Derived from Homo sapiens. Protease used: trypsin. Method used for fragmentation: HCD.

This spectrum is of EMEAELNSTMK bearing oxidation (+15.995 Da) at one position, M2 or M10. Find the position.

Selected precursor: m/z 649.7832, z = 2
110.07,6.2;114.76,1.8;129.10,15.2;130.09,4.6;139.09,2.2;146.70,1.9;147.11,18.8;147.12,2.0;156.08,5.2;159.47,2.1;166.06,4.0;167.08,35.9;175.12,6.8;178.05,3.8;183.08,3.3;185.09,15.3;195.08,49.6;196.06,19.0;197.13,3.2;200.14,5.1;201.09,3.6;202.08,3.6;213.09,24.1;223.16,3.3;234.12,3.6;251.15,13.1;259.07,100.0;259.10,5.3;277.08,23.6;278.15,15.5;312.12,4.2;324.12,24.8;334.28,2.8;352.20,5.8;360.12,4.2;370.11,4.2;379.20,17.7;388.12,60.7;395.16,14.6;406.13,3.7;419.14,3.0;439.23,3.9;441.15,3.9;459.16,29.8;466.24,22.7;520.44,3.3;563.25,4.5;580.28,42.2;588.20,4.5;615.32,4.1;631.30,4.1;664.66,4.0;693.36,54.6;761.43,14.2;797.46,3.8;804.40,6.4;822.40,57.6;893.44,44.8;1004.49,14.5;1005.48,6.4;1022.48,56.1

The site turns out to be M2: EM[+15.9949]EAELNSTMK. Evidence: y6 at 693.36, y7 at 822.40 and y9 at 1022.48. Fits M2. Does not fit M10.

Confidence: 0.99
Ions assigned:
b2-18: 259.07
b3-18: 388.12
y7: 822.40
y9: 1022.48
y6: 693.36
y8: 893.44
y5: 580.28
b4-18: 459.16
b2-64: 213.09
b2: 277.08
y4: 466.24
y1: 147.11
y3: 379.20
y2: 278.15
y1-18: 129.10
y7-18: 804.40
y1-17: 130.09
y5-17: 563.25
b5-18: 588.20
b3: 406.13
int NS: 202.08
int EA: 201.09
int EA-18: 183.08